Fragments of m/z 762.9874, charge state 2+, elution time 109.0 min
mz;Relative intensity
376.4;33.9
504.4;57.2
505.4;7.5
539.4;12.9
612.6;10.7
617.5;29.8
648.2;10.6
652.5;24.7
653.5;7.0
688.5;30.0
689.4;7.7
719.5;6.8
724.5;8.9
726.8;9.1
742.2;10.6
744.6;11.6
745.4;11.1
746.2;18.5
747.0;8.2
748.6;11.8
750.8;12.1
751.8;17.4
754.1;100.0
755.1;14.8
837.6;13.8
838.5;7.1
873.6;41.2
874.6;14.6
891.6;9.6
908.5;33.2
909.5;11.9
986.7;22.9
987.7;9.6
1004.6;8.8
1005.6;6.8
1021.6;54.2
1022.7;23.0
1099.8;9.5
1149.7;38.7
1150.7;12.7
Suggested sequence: LAAVALINAAIQK(tmt)
Estimated confidence: confident
Alternative assignments: none close
Molecular formula: C67[13C]4H126N17[15N]O18
Monoisotopic mass: 1523.9602 Da
Intensity explained: 81%
Bonds covered: 7 of 12
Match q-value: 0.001
From protein: Ras GTPase-activating-like protein IQGAP1 (IQGAP1, P46940)
Species: Homo sapiens
Observed mass: 1523.960 Da
Order taken from the database: L1-A5, N8-A9
Assignments: 376.4 -> y1, 504.4 -> y2, 505.4 -> y2 M+1, 539.4 -> b6, 617.5 -> y3, 652.5 -> b7, 653.5 -> b7 M+1, 688.5 -> y4, 689.4 -> y4 M+1, 748.6 -> b8-H2O, 754.1 -> precursor-H2O++, 837.6 -> b9, 838.5 -> b9 M+1, 873.6 -> y6, 874.6 -> y6 M+1, 891.6 -> b10-NH3, 908.5 -> b10, 909.5 -> b10 M+1, 986.7 -> y7, 987.7 -> y7 M+1, 1004.6 -> b11-NH3, 1005.6 -> b11-NH3 M+1, 1021.6 -> b11, 1022.7 -> b11 M+1, 1099.8 -> y8, 1149.7 -> b12, 1150.7 -> b12 M+1

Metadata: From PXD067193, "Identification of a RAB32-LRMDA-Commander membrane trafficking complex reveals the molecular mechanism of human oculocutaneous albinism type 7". The biological material was derived from Homo sapiens. Sample details: material: GFP-trap pulldown from cultured cells; treatment: GFP-trap pull-down; method: TMT 10plex, high-pH fractionated, SPS-MS3, Proteome Discoverer result file. Enzymatic digestion was performed using trypsin. The experiment used CID for fragmentation. Fragment tolerance: 0.5 m/z.